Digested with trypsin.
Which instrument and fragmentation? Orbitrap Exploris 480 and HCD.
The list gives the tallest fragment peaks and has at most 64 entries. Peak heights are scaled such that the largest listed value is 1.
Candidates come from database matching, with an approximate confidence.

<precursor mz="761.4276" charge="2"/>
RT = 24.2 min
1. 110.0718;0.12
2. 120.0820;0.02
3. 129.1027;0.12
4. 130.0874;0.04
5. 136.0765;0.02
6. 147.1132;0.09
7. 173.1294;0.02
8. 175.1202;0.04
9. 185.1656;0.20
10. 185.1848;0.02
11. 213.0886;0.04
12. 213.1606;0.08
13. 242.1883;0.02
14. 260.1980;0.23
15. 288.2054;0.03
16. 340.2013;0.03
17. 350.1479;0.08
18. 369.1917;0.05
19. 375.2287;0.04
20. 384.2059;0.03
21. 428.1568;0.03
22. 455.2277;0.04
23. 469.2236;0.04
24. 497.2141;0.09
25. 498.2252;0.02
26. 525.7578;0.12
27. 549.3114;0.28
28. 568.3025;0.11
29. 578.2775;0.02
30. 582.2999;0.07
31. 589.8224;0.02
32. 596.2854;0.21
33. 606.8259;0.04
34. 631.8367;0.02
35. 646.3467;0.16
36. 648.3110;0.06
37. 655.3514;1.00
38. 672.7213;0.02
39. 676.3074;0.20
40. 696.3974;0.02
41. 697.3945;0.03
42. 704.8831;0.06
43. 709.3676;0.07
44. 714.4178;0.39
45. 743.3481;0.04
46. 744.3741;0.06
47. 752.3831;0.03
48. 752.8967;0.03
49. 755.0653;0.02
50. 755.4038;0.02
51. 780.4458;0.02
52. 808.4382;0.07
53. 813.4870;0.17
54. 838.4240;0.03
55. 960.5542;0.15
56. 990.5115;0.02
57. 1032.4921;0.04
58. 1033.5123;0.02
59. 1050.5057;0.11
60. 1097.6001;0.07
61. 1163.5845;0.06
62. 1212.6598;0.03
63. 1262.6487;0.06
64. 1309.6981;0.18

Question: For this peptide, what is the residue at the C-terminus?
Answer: K (lysine).

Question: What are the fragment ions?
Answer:
| m/z | ion |
|---|---|
| 110.0718 | immonium H |
| 120.0820 | immonium F |
| 129.1027 | y1-H2O |
| 130.0874 | y1-NH3 |
| 147.1132 | y1 |
| 185.1656 | a2 |
| 213.0886 | internal PD |
| 213.1606 | b2 |
| 242.1883 | y2-H2O |
| 260.1980 | y2 |
| 340.2013 | internal PNK |
| 350.1479 | internal PDH |
| 375.2287 | y3 |
| 384.2059 | internal HFV |
| 455.2277 | internal PNKD |
| 497.2141 | internal PDHF |
| 549.3114 | y9++ |
| 596.2854 | internal PDHFV |
| 606.8259 | y10++ |
| 631.8367 | b11++ |
| 646.3467 | y11-H2O++ |
| 655.3514 | y11++ |
| 697.3945 | y6-NH3 |
| 704.8831 | y12++ |
| 709.3676 | b6 |
| 714.4178 | y6 |
| 780.4458 | a7 |
| 808.4382 | b7 |
| 813.4870 | y7 |
| 960.5542 | y8 |
| 1262.6487 | b11 |
| 1309.6981 | y11 |

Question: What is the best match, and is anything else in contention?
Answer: LVPDHFVPNKDIK [high, 99%]

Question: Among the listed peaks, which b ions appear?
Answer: b2, b6, b7 and b11.